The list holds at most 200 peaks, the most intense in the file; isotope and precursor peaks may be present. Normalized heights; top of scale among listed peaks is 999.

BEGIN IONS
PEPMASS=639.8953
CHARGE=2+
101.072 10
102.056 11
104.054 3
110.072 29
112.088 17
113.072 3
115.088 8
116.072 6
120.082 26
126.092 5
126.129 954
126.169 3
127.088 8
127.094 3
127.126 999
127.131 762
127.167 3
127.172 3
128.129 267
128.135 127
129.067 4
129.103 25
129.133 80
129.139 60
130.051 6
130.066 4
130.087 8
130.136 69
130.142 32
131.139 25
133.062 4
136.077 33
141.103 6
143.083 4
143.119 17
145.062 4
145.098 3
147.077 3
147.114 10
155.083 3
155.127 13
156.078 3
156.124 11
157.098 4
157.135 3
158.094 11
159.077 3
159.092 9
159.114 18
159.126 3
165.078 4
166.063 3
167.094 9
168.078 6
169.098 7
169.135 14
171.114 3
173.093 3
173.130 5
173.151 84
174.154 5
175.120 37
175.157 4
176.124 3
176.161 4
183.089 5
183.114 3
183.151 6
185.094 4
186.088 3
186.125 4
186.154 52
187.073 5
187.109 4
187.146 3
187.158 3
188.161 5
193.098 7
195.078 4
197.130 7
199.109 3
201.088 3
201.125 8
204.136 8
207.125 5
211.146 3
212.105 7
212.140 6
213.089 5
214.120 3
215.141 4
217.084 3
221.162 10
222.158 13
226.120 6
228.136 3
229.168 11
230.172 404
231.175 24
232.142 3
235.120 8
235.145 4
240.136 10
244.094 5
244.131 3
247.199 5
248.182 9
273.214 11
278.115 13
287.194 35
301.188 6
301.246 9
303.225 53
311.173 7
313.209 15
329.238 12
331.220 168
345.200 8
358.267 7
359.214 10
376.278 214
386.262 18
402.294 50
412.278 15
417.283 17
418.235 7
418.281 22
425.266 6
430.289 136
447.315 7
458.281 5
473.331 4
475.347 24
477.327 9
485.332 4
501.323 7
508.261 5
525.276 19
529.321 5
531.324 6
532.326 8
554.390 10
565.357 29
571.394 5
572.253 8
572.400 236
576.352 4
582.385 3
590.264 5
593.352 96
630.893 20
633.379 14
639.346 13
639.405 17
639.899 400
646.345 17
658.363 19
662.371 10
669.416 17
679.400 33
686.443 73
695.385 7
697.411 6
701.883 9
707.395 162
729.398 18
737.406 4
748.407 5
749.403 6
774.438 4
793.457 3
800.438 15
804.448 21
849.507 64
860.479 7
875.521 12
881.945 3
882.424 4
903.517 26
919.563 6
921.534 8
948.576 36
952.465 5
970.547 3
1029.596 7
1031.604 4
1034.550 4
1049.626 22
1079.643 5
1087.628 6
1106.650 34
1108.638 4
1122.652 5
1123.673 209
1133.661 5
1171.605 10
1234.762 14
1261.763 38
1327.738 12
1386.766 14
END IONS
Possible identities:
1. [+229.1629]-TVYNPVK[+229.1629] (near certain, 99%)
Elemental formula: C54[13C]8H101N11[15N]2O15 | Calculated mass: 1277.7749 Da | Precursor mass error: +0.9 ppm | Share of listed intensity explained: 78% | Backbone bonds with an ion: 6 of 6 | Source protein: Elongation factor G (fusA, Q0K611) | Termini: one end was not made by the enzyme | Residues whose order the peaks leave open: none
Marked peaks:
- 376.28: y1
- 475.35: y2
- 572.40: y3
- 686.44: y4
- 849.51: y5
- 948.58: y6
- 331.22: b1
- 430.29: b2
- 593.35: b3
- 707.40: b4
- 804.45: b5
- 903.52: b6
- 358.27: y1-H2O
- 554.39: y3-H2O
- 669.42: y4-NH3
- 412.28: b2-H2O
- 303.23: a1
- 402.29: a2
- 565.36: a3
- 679.40: a4
- 875.52: a6
- 630.89: prec-H2O++
- 639.90: prec++
- 169.14: int(PV-CO)
- 197.13: int(PV)
- 212.11: int(NP)
- 278.12: int(YN)
- 311.17: int(NPV)
- 136.08: Imm-Y
- 230.17: tag ion
- 126.13: reporter
- 127.13: reporter
- 127.13: reporter
- 128.13: reporter
- 128.14: reporter
- 129.13: reporter
- 129.14: reporter
- 130.14: reporter
- 130.14: reporter
- 131.14: reporter
- 231.18: tag ion isotope

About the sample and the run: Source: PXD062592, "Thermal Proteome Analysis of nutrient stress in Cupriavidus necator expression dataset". The analysed material came from Cupriavidus necator H16. Sample conditions: strain: H16; material: cells. The proteins were cleaved with trypsin. Data acquired on Q Exactive. Fragments with a clear isotope pattern were recalculated as singly charged ions.